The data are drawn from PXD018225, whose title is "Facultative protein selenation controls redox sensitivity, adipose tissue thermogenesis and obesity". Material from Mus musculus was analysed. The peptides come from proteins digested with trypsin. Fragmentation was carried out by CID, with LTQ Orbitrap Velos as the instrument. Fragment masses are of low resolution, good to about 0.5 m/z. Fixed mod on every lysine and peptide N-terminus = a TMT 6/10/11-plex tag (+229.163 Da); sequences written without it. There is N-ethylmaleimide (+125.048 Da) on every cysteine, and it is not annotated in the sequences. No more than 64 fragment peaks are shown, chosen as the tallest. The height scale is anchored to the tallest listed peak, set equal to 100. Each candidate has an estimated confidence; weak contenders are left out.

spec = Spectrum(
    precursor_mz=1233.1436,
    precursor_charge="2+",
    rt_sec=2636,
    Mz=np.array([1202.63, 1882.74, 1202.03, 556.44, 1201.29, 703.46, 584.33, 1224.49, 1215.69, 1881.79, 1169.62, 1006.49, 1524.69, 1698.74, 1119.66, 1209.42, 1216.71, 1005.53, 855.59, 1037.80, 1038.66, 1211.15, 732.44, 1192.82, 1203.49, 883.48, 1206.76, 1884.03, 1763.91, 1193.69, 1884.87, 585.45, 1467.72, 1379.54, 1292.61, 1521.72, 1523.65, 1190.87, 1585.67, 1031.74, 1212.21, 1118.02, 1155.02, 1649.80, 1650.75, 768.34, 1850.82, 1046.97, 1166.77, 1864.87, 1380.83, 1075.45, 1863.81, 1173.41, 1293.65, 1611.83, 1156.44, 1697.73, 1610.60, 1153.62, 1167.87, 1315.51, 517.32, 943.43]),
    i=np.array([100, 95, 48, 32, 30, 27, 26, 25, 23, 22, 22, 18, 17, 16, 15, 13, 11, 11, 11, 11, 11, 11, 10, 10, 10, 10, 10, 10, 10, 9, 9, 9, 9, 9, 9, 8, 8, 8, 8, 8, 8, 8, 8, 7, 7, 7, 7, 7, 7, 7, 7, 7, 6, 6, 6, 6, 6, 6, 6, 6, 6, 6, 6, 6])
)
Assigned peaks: 517.32 [y(5)], 703.46 [y(7)], 1031.74 [y(10)], 1292.61 [y(13)], 1379.54 [y(14)], 1523.65 [y(16)], 1697.73 [y(18)], 1881.79 [y(20)], 584.33 [b(4)], 768.34 [b(6)], 855.59 [b(7)], 1173.41 [b(11)], 1521.72 [b(15)], 1649.80 [b(16)], 1863.81 [y(20)-H2O], 556.44 [a(4)], 585.45 [b(4) isotope], 1293.65 [y(13) isotope], 1650.75 [b(16) isotope]
Putative peptide: SGPLPSSSGSSSSSSQLSVATLGR (very high)
Mods: only the fixed ones
Molecular formula: C98[13C]4H174N29[15N]O40
Calculated monoisotopic mass: 2464.2608 Da
Matched intensity: 24%
Bonds covered: 11 of 23
Species: Mus musculus